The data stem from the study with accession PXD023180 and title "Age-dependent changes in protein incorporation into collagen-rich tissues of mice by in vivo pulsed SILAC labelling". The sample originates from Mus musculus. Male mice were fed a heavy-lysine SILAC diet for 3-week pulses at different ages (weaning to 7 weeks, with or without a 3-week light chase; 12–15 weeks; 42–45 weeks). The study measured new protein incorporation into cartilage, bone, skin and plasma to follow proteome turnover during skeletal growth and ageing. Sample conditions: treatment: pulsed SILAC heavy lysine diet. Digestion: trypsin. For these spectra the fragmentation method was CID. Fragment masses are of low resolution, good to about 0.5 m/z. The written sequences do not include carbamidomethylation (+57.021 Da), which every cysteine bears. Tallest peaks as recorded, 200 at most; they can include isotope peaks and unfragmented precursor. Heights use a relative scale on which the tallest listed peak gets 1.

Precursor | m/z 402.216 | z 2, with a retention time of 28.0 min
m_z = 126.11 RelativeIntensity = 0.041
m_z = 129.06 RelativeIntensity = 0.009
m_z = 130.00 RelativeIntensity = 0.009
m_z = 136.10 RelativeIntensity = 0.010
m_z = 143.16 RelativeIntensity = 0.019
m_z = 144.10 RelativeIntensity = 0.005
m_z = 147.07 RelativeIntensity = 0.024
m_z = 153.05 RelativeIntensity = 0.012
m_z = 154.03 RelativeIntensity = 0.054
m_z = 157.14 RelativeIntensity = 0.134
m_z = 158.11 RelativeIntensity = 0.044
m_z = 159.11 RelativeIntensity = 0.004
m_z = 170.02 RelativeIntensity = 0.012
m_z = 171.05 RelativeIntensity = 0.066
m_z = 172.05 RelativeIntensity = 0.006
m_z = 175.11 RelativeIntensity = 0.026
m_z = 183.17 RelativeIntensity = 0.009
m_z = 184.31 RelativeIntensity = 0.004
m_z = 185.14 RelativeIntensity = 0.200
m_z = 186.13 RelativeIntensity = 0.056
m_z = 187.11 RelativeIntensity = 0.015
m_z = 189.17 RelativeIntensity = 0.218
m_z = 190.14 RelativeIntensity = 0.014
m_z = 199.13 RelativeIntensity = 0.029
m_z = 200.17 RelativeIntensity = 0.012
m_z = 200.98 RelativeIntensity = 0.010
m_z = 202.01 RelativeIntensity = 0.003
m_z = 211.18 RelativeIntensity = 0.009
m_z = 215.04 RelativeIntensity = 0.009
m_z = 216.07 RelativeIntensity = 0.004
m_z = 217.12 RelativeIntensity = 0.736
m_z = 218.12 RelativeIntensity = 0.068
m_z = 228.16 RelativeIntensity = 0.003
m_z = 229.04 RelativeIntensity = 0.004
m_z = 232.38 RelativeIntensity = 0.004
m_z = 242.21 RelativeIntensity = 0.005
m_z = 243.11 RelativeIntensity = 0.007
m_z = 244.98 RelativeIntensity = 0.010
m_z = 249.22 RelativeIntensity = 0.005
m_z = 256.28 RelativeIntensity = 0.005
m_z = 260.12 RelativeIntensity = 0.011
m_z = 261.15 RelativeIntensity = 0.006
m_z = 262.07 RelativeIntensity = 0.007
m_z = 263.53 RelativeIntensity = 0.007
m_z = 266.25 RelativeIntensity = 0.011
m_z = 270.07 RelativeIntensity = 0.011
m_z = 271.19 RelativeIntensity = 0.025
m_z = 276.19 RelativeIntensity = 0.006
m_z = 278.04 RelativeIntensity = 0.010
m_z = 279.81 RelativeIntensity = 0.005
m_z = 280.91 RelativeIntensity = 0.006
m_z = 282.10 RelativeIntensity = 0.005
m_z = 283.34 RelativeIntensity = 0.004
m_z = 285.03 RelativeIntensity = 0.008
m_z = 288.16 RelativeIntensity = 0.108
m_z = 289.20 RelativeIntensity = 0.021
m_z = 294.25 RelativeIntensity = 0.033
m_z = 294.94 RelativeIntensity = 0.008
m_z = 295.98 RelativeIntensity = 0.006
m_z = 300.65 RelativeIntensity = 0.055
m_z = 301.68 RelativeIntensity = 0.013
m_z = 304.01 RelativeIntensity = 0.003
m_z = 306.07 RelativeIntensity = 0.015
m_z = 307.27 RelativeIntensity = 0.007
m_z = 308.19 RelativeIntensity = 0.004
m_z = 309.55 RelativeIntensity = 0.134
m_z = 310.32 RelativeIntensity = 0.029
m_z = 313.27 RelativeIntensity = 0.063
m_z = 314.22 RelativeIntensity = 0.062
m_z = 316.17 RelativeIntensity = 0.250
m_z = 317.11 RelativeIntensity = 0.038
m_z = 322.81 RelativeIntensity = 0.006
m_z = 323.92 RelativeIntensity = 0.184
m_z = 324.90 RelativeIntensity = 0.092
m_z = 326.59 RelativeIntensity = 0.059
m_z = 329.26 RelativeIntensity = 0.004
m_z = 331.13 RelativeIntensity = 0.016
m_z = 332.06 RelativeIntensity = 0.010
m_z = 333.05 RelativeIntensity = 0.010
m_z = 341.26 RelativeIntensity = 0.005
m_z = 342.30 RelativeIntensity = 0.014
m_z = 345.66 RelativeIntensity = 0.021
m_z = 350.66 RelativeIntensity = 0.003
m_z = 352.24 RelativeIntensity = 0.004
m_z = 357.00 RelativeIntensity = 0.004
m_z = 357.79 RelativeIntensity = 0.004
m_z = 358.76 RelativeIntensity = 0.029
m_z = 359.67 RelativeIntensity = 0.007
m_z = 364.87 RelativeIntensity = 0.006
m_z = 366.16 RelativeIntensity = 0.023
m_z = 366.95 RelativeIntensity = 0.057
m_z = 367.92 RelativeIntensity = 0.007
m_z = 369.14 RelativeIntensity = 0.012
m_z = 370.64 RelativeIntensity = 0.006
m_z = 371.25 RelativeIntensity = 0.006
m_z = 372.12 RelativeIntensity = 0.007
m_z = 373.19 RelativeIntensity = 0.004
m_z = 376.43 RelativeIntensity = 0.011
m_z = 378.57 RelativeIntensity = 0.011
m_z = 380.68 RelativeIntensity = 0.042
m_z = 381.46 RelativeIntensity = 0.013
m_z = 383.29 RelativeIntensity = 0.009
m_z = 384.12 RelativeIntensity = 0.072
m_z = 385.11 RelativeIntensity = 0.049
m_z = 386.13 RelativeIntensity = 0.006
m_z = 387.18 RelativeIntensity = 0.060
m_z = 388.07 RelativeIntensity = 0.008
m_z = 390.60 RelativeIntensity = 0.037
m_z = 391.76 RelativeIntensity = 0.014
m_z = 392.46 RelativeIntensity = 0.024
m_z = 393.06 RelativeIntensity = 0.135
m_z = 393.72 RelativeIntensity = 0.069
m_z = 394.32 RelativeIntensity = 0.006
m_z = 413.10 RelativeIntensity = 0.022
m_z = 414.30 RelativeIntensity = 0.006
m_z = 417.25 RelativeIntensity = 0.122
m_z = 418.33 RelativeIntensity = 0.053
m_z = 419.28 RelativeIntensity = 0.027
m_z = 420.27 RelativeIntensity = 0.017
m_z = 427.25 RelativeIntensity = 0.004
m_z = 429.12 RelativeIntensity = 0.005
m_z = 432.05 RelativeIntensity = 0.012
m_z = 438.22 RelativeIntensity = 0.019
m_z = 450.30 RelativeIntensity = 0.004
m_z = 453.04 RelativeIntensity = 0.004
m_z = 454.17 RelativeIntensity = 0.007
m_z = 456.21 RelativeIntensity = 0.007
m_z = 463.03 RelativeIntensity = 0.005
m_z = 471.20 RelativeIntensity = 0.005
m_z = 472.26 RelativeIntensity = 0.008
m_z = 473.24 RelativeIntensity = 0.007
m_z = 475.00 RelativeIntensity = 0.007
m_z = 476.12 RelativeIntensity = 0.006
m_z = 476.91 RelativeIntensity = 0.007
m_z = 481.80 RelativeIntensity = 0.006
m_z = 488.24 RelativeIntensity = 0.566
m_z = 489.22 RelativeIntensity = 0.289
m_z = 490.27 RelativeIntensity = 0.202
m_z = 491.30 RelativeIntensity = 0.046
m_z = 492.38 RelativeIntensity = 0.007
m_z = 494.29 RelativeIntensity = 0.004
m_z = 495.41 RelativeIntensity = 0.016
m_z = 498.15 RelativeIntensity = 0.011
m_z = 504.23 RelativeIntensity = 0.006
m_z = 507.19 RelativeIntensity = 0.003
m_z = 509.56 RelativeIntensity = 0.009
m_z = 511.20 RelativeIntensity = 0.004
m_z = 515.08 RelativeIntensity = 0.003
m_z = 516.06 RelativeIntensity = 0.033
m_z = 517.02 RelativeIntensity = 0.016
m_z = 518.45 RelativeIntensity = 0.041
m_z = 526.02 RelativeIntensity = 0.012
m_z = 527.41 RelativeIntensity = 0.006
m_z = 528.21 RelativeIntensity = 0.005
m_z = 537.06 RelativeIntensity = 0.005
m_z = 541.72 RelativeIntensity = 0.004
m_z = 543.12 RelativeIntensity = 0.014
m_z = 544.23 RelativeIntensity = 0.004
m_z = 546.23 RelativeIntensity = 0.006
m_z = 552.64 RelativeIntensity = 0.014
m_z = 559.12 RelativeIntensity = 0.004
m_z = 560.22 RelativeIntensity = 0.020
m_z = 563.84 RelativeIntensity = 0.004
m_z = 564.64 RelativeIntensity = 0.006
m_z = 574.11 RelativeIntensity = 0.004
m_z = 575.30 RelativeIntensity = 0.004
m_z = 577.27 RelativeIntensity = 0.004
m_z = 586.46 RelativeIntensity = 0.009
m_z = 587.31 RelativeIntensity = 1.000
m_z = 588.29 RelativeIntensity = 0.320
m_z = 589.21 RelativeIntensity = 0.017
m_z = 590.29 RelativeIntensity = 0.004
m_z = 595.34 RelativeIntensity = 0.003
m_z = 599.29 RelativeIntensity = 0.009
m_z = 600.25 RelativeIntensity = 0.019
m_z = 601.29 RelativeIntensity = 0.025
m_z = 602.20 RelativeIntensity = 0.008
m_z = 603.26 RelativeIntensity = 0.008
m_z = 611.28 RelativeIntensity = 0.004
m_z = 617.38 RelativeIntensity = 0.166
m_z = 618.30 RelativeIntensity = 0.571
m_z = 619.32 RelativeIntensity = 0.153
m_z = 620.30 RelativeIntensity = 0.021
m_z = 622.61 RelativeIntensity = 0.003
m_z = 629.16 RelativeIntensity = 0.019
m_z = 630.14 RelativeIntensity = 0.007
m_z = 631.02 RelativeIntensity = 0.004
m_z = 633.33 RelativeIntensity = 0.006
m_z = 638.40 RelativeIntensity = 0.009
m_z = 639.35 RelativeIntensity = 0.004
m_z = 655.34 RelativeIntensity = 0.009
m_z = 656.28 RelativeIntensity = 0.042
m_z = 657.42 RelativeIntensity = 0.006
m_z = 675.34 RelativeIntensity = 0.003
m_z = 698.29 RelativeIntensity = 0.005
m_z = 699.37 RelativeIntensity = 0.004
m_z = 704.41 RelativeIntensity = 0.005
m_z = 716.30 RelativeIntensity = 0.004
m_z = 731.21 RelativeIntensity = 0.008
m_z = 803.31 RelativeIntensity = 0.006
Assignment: SEVAELR (99%)
Chemical formula: C33H58N10O13 | Backbone bonds with an ion: 4 of 6 | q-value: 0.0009 | Residues the ladder does not order: S1-E2, E5-L6
Ions assigned: y1 = 175.11, y3 = 417.25, y4 = 488.24, y5 = 587.31, b2 = 217.12, b3 = 316.17, b4 = 387.18, y1-18 = 157.14, y2-17 = 271.19, b2-18 = 199.13, a2 = 189.17, a6 = 601.29, y2 or a3 = 288.16, p-18^2 = 393.06, b4+i = 388.07, y5+i = 588.29